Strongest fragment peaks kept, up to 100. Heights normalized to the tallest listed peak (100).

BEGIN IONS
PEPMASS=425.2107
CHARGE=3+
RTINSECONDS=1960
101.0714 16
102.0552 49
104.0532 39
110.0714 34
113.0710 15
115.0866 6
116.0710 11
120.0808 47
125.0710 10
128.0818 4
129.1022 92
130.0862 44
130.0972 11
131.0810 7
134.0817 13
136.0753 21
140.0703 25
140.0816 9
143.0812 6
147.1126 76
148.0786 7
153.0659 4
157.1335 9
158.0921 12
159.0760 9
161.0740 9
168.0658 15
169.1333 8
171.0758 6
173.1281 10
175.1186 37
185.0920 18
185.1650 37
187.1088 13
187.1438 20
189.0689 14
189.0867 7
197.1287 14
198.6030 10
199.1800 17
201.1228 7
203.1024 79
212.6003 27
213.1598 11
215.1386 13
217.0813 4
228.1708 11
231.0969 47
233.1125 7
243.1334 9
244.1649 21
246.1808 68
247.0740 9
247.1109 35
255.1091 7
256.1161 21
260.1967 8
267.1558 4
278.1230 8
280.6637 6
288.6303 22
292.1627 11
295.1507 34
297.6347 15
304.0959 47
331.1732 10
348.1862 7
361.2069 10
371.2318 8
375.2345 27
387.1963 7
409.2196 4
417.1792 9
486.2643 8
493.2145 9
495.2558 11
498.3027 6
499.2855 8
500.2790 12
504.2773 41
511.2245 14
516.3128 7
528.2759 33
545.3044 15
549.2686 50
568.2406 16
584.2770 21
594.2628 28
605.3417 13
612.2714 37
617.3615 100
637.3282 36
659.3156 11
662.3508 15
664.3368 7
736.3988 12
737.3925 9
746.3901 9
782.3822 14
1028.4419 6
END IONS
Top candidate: R(+0.98)HESTLGMDVK
Posterior probability: 0.70
Observed mass: 1272.610 Da
Assignments: 102.0552 is E immonium; 104.0532 is M immonium; 110.0714 is H immonium; 129.1022 is y1-H2O; 130.0862 is y1-NH3; 130.0972 is a1; 147.1126 is y1; 148.0786 is b2^2; 212.6003 is b3^2; 228.1708 is y2-H2O; 246.1808 is y2; 247.1109 is b4-H2O^2; 256.1161 is b4^2; 267.1558 is a2; 278.1230 is b2-NH3; 295.1507 is b2; 297.6347 is b5-H2O^2; 304.0959 is int(GMD); 361.2069 is y3; 417.1792 is int(LGMD); 493.2145 is b4-H2O; 511.2245 is b4; 549.2686 is y5; 584.2770 is a5; 594.2628 is b5-H2O; 612.2714 is b5; 662.3508 is y6; 782.3822 is b7; 1028.4419 is b9

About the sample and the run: Species sampled: Drosophila melanogaster. Protease: trypsin. MS2 spectra: HCD, acquired on Q Exactive.